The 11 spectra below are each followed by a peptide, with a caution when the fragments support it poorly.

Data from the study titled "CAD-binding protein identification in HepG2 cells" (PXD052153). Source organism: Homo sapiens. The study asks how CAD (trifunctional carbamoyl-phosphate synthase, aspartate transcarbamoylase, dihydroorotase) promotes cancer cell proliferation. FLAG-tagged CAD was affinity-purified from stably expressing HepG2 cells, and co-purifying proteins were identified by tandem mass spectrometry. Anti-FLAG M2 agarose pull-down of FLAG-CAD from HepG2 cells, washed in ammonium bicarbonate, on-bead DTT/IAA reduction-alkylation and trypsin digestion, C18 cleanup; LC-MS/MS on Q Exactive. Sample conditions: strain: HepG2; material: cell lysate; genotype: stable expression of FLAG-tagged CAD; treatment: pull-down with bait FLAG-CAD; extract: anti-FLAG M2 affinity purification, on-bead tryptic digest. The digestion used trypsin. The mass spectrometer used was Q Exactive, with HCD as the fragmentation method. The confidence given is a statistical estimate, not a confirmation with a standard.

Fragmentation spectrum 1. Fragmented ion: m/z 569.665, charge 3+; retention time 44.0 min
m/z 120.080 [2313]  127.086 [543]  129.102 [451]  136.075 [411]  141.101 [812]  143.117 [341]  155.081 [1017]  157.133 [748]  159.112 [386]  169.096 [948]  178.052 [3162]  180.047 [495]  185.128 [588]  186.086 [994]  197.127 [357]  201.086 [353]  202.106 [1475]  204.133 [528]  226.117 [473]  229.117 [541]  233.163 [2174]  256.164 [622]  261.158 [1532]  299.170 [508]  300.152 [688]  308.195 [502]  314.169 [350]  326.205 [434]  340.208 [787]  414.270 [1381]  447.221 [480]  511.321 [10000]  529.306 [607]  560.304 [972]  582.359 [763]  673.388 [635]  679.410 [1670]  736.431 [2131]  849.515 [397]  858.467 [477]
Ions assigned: no ion series assigned
Top candidate: no confident match
Observed mass: 1705.973 Da

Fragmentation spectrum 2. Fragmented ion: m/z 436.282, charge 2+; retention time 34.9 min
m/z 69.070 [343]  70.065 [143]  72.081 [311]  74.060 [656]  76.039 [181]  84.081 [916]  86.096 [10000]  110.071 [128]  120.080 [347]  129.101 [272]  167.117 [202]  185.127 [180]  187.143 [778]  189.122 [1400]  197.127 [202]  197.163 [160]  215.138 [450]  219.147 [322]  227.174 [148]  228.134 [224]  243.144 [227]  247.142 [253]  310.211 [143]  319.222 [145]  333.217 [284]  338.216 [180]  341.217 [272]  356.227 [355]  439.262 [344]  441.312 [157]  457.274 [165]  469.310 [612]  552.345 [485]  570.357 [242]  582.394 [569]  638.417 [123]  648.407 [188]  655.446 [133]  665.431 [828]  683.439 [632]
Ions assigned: 76.039 (y1 +G) | 189.122 (y2 +I) | 243.144 (b2 +KN) | 356.227 (b3 +I) | 469.310 (b4 +L) | 582.394 (b5 +L) | 683.439 (b6 +T) | 338.216 (b3-H2O) | 665.431 (b6-H2O) | 333.217 (b6-H2O(2+)) | 441.312 (a4) | 655.446 (a6) | 187.143 (internal LT-CO) | 197.127 (internal LT-H2O) | 215.138 (internal LT) | 227.174 (internal IL) | 228.134 (internal NI) | 341.217 (internal NIL) | 74.060 (imm(T)) | 84.081 (imm(K-NH3)) | 86.096 (imm(L/I))
Top candidate: KNILLTIG
Conf.: near certain, 99%
Other candidates: none found
Observed mass: 870.549 Da

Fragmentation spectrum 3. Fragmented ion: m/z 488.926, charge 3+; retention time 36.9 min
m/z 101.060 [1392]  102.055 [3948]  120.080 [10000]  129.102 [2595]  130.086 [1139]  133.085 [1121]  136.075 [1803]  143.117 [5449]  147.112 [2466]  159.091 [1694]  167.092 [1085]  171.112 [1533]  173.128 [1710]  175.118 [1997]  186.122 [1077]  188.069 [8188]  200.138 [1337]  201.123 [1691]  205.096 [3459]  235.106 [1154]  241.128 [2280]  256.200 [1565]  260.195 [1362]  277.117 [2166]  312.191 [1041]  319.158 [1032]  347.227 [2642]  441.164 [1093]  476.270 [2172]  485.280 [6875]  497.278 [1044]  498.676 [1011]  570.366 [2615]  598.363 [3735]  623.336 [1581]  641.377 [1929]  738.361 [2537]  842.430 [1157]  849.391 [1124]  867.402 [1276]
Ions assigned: 147.112 (y1 +K) | 260.195 (y2 +L) | 347.227 (y3 +S) | 476.270 (y4 +E) | 623.336 (y5 +F) | 738.361 (y6 +D) | 867.402 (y7 +E) | 485.280 (b4) | 598.363 (b5 +L) | 842.430 (b7 +ED) | 129.102 (y1-H2O) | 130.086 (y1-NH3) | 849.391 (y7-H2O) | 570.366 (a5) | 143.117 (internal LG-CO) | 171.112 (internal LG) | 173.128 (internal SL-CO) | 201.123 (internal SL) | 277.117 (internal FE) | 102.055 (imm(E)) | 120.080 (imm(F))
Top candidate: [+57.0215]-TRLGLEDFESLK
Conf.: toss-up, 50%
Other candidates: none found
Observed mass: 1463.756 Da

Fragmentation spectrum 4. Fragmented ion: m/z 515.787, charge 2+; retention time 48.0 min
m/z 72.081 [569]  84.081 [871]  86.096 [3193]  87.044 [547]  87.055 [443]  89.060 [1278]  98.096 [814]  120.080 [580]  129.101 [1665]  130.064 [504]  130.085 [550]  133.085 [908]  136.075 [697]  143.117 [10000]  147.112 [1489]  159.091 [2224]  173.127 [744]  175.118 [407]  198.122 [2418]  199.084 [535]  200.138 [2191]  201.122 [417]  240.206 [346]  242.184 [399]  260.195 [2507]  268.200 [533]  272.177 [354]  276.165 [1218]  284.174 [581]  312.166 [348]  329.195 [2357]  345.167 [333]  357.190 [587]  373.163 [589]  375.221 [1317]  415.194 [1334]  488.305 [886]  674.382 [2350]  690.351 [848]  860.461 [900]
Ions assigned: 147.112 (y1 +K) | 260.195 (y2 +L) | 375.221 (y3 +D) | 488.305 (y4 +L) | 674.382 (y5 +W) | 860.461 (y6 +W) | 357.190 (b2 +[+57.0215]-LW) | 129.101 (y1-H2O) | 130.085 (y1-NH3) | 242.184 (y2-H2O) | 143.117 (a1) | 329.195 (a2) | 345.167 (internal WW-CO) | 373.163 (internal WW) | 415.194 (internal WLD) | 84.081 (imm(K-NH3)) | 86.096 (imm(L/I)) | 159.091 (imm(W))
Top candidate: [+57.0215]-LWWLDLK
Conf.: very likely, 90%
Other candidates: none found
Observed mass: 1029.559 Da

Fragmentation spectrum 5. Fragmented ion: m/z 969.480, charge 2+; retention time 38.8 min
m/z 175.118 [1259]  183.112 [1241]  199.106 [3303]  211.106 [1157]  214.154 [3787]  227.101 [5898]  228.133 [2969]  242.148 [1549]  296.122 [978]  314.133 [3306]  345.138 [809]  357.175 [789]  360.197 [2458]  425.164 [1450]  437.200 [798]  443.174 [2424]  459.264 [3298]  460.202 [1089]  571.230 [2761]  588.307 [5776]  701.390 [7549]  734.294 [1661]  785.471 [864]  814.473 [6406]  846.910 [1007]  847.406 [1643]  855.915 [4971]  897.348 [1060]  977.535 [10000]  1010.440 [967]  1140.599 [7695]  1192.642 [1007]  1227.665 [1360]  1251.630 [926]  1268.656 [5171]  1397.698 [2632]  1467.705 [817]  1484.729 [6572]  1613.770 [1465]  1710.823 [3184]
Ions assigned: 175.118 (y1 +R) | 360.197 (y3 +NA) | 459.264 (y4 +V) | 588.307 (y5 +E) | 701.390 (y6 +I) | 814.473 (y7 +I) | 977.535 (y8 +Y) | 1140.599 (y9 +Y) | 1268.656 (y10 +Q) | 1397.698 (y11 +E) | 1484.729 (y12 +S) | 1613.770 (y13 +E) | 1710.823 (y14 +P) | 855.915 (y14(2+)) | 228.133 (b2 +LN) | 1251.630 (y10-NH3) | 1467.705 (y12-NH3) | 846.910 (y14-H2O(2+)) | 847.406 (y14-NH3(2+)) | 211.106 (b2-NH3) | 437.200 (b4-NH3) | 199.106 (internal PE-CO) | 227.101 (internal PE) | 296.122 (internal PES-H2O) | 314.133 (internal PES) | 345.138 (internal SEQ) | 443.174 (internal PESE) | 571.230 (internal PESEQ) | 734.294 (internal PESEQY)
Top candidate: LNPESEQYYIIEVNAR
Conf.: near certain, 99%
Other candidates: none found
Observed mass: 1936.945 Da

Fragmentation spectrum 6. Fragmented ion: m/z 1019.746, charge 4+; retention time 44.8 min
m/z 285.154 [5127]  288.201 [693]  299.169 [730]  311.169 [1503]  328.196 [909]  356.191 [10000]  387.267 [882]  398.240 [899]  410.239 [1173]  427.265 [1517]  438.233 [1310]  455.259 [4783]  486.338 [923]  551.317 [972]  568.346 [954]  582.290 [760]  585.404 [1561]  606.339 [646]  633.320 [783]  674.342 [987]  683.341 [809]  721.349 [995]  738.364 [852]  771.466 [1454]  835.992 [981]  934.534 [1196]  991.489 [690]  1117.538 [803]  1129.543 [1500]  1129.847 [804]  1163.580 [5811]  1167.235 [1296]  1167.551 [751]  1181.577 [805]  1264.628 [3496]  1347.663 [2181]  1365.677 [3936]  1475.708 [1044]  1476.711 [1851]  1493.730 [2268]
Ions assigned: no ion series assigned
Top candidate: unidentified
Observed mass: 4074.955 Da

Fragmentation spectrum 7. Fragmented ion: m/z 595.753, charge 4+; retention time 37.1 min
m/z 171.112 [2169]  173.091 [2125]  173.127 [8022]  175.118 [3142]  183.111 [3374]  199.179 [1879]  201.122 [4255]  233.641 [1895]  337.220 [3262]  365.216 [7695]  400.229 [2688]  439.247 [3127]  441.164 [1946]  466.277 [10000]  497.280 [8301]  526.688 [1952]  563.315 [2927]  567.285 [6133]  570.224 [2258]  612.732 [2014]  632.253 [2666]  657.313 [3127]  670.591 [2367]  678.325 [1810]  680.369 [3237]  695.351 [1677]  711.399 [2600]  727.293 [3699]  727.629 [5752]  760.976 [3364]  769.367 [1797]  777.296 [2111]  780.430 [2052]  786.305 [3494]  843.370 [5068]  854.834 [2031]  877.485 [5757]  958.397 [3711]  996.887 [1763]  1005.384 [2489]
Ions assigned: 175.118 (y1 +R) | 400.229 (y3 +PQ) | 497.280 (y4 +P) | 657.313 (y5 +C[+57.0215]) | 843.370 (y7 +GE) | 786.305 (y13(2+)) | 854.834 (y14(2+) +H) | 570.224 (y14(3+)) | 632.253 (y15(3+) +W) | 1005.384 (y16(2+) +D) | 670.591 (y16(3+)) | 727.293 (y18(3+) +AV) | 760.976 (y19(3+) +T) | 201.122 (b2 +VT) | 777.296 (y13-H2O(2+)) | 996.887 (y16-NH3(2+)) | 183.111 (b2-H2O) | 173.127 (a2) | 171.112 (internal AV) | 173.091 (internal TA) | 727.629 (y18(3+) M+1)
Top candidate: VTAVDWHFEEAVDGEC[+57.0215]PPQR with a potassium ion in place of a proton (+37.956 Da); the site is not settled
Conf.: very likely, 90%
Other candidates: none found
Observed mass: 2378.983 Da

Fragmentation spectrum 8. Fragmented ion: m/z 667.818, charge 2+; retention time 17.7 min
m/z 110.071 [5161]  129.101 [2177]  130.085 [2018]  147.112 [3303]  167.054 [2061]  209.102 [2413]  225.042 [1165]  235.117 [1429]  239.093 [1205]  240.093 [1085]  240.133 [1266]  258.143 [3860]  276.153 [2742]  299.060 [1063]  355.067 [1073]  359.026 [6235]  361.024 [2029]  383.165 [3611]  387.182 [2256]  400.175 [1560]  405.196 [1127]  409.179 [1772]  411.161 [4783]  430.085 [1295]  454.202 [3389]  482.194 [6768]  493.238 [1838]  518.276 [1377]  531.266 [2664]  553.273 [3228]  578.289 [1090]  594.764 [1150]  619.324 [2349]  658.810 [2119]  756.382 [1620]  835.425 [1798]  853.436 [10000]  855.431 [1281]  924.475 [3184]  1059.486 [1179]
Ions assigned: 147.112 (y1 +K) | 276.153 (y2 +E) | 405.196 (y3 +E) | 518.276 (y4 +L) | 619.324 (y5 +T) | 756.382 (y6 +H) | 853.436 (y7 +P) | 924.475 (y8 +A) | 531.266 (y9(2+) +H) | 411.161 (b4) | 482.194 (b5 +A) | 409.179 (b8(2+) +PHT) | 1059.486 (b10 +LE) | 594.764 (b11(2+) +E) | 129.101 (y1-H2O) | 130.085 (y1-NH3) | 258.143 (y2-H2O) | 387.182 (y3-H2O) | 835.425 (y7-H2O) | 400.175 (b8-H2O(2+)) | 383.165 (a4) | 454.202 (a5) | 658.810 (parent-H2O(2+)) | 209.102 (internal HA) | 235.117 (internal PH) | 578.289 (internal PHTLE) | 110.071 (imm(H))
Top candidate: ASDHAPHTLEEK
Conf.: near certain, 99%
Other candidates: none found
Observed mass: 1333.621 Da

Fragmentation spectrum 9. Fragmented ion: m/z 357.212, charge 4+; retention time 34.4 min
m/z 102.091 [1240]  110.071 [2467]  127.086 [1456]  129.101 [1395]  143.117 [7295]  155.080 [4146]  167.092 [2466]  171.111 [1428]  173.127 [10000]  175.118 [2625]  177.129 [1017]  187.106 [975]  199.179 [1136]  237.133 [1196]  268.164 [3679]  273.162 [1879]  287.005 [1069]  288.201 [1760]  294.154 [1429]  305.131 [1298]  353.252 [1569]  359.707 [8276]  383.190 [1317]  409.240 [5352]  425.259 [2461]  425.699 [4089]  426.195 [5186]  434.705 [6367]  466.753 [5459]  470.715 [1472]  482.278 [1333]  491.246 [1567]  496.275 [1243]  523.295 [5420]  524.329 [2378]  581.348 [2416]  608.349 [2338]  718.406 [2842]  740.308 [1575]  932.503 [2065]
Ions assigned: 175.118 (y1 +R) | 288.201 (y2 +L) | 425.259 (y3 +H) | 524.329 (y4 +V) | 718.406 (y5 +H[+57.0215]) | 359.707 (y5(2+)) | 409.240 (y6(2+) +V) | 273.162 (y6(3+)) | 932.503 (y7 +D) | 466.753 (y7(2+)) | 523.295 (y8(2+) +I) | 608.349 (y10(2+) +GL) | 268.164 (b3 +LPG) | 127.086 (internal PG-CO) | 143.117 (internal GL-CO) | 155.080 (internal PG) | 171.111 (internal GL) | 237.133 (internal VH) | 294.154 (internal VH[+57.0215]) | 496.275 (internal PGLID) | 110.071 (imm(H))
Top candidate: LPGLIDVH[+57.0215]VHLR
Conf.: toss-up, 40%
Other candidates: LPGLIDVHVH[+57.0215]LR (long shot, 35%)
The doubt is over which residue is modified.
Observed mass: 1424.819 Da

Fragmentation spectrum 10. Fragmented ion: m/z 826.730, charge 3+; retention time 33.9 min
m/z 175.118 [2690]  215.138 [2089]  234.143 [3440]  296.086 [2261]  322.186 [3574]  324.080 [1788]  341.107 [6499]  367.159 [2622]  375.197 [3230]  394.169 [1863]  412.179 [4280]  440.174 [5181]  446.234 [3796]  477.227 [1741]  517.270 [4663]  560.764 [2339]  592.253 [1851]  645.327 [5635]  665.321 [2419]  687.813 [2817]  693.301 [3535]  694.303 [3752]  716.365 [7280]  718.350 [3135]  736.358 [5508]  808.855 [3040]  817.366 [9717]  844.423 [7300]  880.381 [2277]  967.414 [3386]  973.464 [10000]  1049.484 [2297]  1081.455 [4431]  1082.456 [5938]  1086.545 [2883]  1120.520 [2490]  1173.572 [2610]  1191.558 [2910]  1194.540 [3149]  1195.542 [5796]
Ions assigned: 175.118 (y1 +R) | 375.197 (y3 +AE) | 446.234 (y4 +A) | 517.270 (y5 +A) | 645.327 (y6 +Q) | 716.365 (y7 +A) | 844.423 (y8 +Q) | 973.464 (y9 +E) | 1086.545 (y10 +L) | 1173.572 (y11 +S) | 665.321 (b6) | 736.358 (b7 +A) | 1049.484 (b10 +PSE) | 1120.520 (b11 +A) | 560.764 (b11(2+)) | 1191.558 (b12 +A) | 718.350 (b7-H2O) | 687.813 (b14-H2O(2+)) | 215.138 (a2)
Top candidate: EIGEHVAPSEAANSLEQAQAAAER
Conf.: near certain, 99%
Other candidates: none found
Observed mass: 2477.168 Da

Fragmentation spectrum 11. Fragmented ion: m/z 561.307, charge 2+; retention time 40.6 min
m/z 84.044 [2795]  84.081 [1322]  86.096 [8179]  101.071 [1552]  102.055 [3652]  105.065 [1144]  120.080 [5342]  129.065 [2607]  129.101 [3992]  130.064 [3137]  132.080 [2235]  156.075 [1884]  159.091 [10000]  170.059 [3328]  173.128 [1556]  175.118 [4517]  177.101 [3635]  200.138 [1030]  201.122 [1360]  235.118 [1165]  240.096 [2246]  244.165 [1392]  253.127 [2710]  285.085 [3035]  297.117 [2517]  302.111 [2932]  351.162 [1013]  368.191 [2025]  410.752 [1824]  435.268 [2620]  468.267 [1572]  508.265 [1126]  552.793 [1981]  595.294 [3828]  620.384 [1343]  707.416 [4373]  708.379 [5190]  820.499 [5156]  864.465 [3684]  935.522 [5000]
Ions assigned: 175.118 (y1 +R) | 435.268 (y3 +FL) | 620.384 (y4 +K[+57.0215]) | 707.416 (y5 +S) | 820.499 (y6 +L) | 410.752 (y6(2+)) | 935.522 (y7 +D) | 468.267 (y7(2+)) | 302.111 (b2 +WD) | 552.793 (parent-NH3(2+)) | 173.128 (internal LS-CO) | 201.122 (internal LS) | 86.096 (imm(L/I)) | 120.080 (imm(F)) | 159.091 (imm(W))
Top candidate: WDLSK[+57.0215]FLR
Conf.: very likely, 90%
Other candidates: none found
Observed mass: 1120.599 Da